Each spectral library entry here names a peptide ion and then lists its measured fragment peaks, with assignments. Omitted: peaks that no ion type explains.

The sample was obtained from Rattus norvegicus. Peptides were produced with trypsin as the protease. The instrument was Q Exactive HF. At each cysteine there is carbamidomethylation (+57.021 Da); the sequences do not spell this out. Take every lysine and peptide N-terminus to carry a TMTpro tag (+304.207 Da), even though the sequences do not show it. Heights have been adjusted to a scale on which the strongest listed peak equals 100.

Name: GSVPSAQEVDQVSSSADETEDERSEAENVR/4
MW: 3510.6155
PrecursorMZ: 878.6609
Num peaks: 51
167.081 2 internal-PS-H2O
175.119 4 y1
185.092 2 internal-PS
200.103 2 internal-AQ
244.093 4 internal-DQ
258.108 5 internal-QE
343.161 3 internal-VDQ
384.188 9 internal-PSAQ
388.230 3 y3
449.268 7 b2
513.230 7 internal-PSAQE
520.342 7 a3
530.325 3 b3-H2O
548.336 55 b3
588.309 4 y5
645.389 2 b4
714.411 8 b5-H2O
732.421 14 b5
785.447 11 b6-H2O
803.458 21 b6
804.385 3 y7
931.516 12 b7
960.485 4 y8
1042.542 2 b8-H2O
1060.559 24 b8
1089.528 20 y9
1159.627 6 b9
1204.554 3 y10
1274.655 3 b10
1434.644 6 y12
1501.781 3 b12
1545.675 3 y13-H2O
1563.687 20 y13
1661.691 2 y14-NH3
1678.714 5 y14
1749.751 8 y15
1836.783 13 y16
1923.815 23 y17
1992.835 8 y18-H2O
2010.847 100 y18
2091.900 3 y19-H2O
2109.915 35 y19
2220.951 21 y20-NH3
2237.977 20 y20
2334.982 7 y21-H2O
2353.000 45 y21
2434.051 4 y22-H2O
2452.070 19 y22
2563.099 4 y23-H2O
2581.115 9 y23
2692.149 3 y24-NH3
Probability correct: 99%

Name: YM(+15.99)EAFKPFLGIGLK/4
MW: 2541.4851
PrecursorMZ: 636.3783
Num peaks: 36
120.081 22 immonium F
136.076 3 immonium Y
143.118 10 internal-LG-CO
171.113 3 internal-LG
217.133 16 internal-PF-CO
245.128 13 internal-PF
305.214 16 cleaved tag
358.212 4 internal-PFL
415.234 7 internal-PFLG
440.283 5 a1
451.320 49 y1
468.277 13 b1
564.403 16 y2
580.378 7 internal-FK
615.313 12 b2
621.425 49 y3
680.357 7 b3-CH4SO
734.509 4 y4
744.356 27 b3
751.395 4 b4-CH4SO
791.530 22 y5
815.392 20 b4
898.461 3 b5-CH4SO
904.613 5 y6
962.461 6 b5
1148.737 5 y8
1330.765 34 b6-CH4SO
1366.768 11 a6
1376.751 5 b6-H2O
1394.763 100 b6
1638.884 13 b8
1687.973 4 b9-CH4SO
1744.991 10 b10-CH4SO
1751.969 6 b9
1808.990 19 b10
1979.096 3 b12
Probability correct: 99%

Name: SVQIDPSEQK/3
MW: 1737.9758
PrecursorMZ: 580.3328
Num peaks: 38
157.097 12 internal-PS-CO
167.081 12 internal-PS-H2O
185.092 16 internal-PS
189.087 3 internal-SE-CO
199.071 2 internal-SE-H2O
213.087 4 internal-DP
217.082 4 internal-SE
229.118 7 internal-ID
282.108 6 internal-DPS-H2O
296.124 11 internal-PSE-H2O
300.119 4 internal-DPS
305.214 12 cleaved tag
314.135 6 internal-PSE
364.252 3 a1
392.246 36 b1
442.193 3 internal-PSEQ
451.320 57 y1
463.320 9 a2
473.304 6 b2-H2O
491.315 58 b2
561.368 8 y2-H2O
562.351 28 y2-NH3
591.379 10 a3
619.373 100 b3
690.411 9 y3-H2O
704.461 6 a4
708.421 24 y3
715.431 2 b4-NH3
732.457 19 b4
777.442 4 y4-H2O
778.428 5 y4-NH3
795.453 30 y4
830.458 4 b5-NH3
847.484 81 b5
874.496 2 y5-H2O
875.483 4 y5-NH3
892.505 44 y5
1007.530 3 y6
Probability correct: 99%

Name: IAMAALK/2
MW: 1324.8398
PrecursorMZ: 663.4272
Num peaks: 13
305.214 30 cleaved tag
390.304 15 a1
418.298 37 b1
451.320 58 y1
489.336 4 b2
564.404 3 y2
620.377 22 b3
635.441 15 y3
691.413 33 b4
706.478 11 y4
875.534 14 b6
908.555 19 y6
1325.846 100 parent
Probability correct: 98%

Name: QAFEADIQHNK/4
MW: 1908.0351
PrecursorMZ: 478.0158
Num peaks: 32
110.071 21 immonium H
120.081 100 immonium F
242.150 2 internal-IQ
249.123 3 internal-FE-CO
252.109 2 internal-HN
277.118 3 internal-FE
298.103 5 internal-EAD-H2O
300.155 1 internal-ADI
305.214 11 cleaved tag
316.114 4 internal-EAD
405.278 7 a1
433.273 53 b1
451.320 14 y1
476.315 8 a2
487.283 4 b2-NH3
504.310 56 b2
548.335 2 y2-NH3
565.363 27 y2
623.384 3 a3
651.379 9 b3
685.396 2 y3-NH3
702.421 34 y3
780.421 3 b4
812.466 1 y4-H2O
813.452 10 y4-NH3
830.480 5 y4
943.564 4 y5
1041.565 3 y6-NH3
1058.590 6 y6
1129.629 9 y7
1240.657 6 y8-H2O
1258.670 7 y8
Probability correct: 99%

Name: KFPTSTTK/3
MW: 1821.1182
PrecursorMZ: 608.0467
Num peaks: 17
305.214 13 cleaved tag
451.319 19 y1
552.367 13 y2
653.415 13 y3
709.522 8 a1
737.516 28 b1
740.447 17 y4
841.496 7 y5
856.590 15 a2
884.585 33 b2
920.540 8 y6-H2O
938.547 53 y6
1082.685 6 b4
1085.617 28 y7
1169.717 5 b5
1270.764 5 b6
1822.126 100 parent
Probability correct: 99%